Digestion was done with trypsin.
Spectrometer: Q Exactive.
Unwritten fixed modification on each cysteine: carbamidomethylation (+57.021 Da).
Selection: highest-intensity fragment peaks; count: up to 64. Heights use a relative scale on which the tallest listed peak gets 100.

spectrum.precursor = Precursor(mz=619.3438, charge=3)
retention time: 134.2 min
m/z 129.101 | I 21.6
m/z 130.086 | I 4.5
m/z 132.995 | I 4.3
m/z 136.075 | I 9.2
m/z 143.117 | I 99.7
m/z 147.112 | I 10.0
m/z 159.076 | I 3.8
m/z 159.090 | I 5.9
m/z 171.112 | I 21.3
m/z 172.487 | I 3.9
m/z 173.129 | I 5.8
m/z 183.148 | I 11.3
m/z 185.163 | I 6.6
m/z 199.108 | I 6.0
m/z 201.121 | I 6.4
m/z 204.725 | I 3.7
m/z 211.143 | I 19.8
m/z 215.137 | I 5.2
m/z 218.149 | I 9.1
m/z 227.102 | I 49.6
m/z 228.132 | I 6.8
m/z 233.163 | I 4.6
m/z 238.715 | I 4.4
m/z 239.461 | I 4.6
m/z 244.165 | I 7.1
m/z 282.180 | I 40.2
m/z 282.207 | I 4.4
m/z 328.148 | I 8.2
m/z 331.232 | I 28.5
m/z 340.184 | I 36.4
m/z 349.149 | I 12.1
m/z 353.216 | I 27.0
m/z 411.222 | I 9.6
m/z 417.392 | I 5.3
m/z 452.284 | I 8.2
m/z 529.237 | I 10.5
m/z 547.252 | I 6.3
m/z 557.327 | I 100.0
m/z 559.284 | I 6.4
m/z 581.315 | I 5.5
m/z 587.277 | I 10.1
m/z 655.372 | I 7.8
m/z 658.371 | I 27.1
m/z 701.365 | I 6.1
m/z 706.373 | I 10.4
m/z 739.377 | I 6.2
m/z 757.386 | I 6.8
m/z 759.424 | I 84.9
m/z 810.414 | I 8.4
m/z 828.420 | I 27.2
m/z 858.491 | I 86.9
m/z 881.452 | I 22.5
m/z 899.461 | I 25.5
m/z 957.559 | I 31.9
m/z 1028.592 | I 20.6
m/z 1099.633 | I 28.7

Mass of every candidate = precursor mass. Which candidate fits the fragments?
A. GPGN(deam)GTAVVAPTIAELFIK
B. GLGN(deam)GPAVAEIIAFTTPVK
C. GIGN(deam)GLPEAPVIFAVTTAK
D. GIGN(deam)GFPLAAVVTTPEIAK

Answer D: GIGN(deam)GFPLAAVVTTPEIAK. Matched ions (b and y): 1 for A, 3 for B, 5 for C and 16 for D.

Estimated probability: 95%
Ions assigned:
ion	m/z
y1	147.112
y2	218.149
y3	331.232
y5	557.327
y6	658.371
y7	759.424
y8	858.491
y9	957.559
y10	1028.592
y11	1099.633
b2	171.112
b3	228.132
b6	547.252
b8	757.386
b9	828.420
b10	899.461
y1-H2O	129.101
y1-NH3	130.086
y2-NH3	201.121
b6-H2O	529.237
b8-H2O	739.377
b9-H2O	810.414
b10-H2O	881.452
a2	143.117
internal PL-CO	183.148
internal TP	199.108
internal PL	211.143
internal PE	227.102
internal PLA	282.180
internal TPE	328.148
internal PEI	340.184
internal PLAA	353.216
internal PEIA	411.222
internal PLAAV	452.284